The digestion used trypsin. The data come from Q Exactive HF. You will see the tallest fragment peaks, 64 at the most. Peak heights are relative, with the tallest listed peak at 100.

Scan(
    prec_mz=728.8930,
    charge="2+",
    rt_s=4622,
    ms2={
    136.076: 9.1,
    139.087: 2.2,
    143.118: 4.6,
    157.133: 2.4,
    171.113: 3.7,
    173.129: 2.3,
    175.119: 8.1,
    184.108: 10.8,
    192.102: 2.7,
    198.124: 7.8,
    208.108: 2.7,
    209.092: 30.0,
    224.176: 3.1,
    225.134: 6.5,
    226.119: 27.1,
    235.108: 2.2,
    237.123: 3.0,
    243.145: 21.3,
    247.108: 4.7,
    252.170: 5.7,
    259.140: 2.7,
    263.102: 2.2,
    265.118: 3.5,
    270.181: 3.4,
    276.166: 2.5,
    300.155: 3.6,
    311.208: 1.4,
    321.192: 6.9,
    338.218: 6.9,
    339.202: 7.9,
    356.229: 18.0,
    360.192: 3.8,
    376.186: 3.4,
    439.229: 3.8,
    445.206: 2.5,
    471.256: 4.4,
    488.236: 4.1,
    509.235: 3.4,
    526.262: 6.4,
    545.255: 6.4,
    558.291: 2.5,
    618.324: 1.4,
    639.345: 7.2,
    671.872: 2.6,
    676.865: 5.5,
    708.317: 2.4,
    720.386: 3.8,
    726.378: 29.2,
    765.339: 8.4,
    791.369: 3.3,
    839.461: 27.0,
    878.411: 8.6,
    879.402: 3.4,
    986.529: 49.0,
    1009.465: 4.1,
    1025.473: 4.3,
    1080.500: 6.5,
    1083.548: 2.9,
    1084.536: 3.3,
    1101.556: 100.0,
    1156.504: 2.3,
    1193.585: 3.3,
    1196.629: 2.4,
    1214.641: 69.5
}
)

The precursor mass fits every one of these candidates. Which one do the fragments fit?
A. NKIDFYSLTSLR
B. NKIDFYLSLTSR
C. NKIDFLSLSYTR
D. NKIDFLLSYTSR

Option C: NKIDFLSLSYTR.

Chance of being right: 0.99
Peaks accounted for:
136.076: Imm-Y
175.119: y1
225.134: b2-H2O
226.119: b2-NH3
235.108: int(DF-CO)
243.145: b2
259.140: y2-NH3
263.102: int(DF)
276.166: y2
338.218: b3-H2O
339.202: b3-NH3
356.229: b3
376.186: int(IDF)
439.229: y3
471.256: b4
509.235: y4-NH3
526.262: y4
618.324: b5
639.345: y5
671.872: y11++
720.386: parent-NH3++
726.378: y6
839.461: y7
986.529: y8
1083.548: y9-H2O
1084.536: y9-NH3
1101.556: y9
1196.629: y10-H2O
1214.641: y10
Probable co-eluting peptide: YTIAMLGYGPEDK (2+), giving b2 265.118, y4 488.236, y5 545.255, y6 708.317, y7 765.339, y9 1009.465, y10 1080.500, y11 1193.585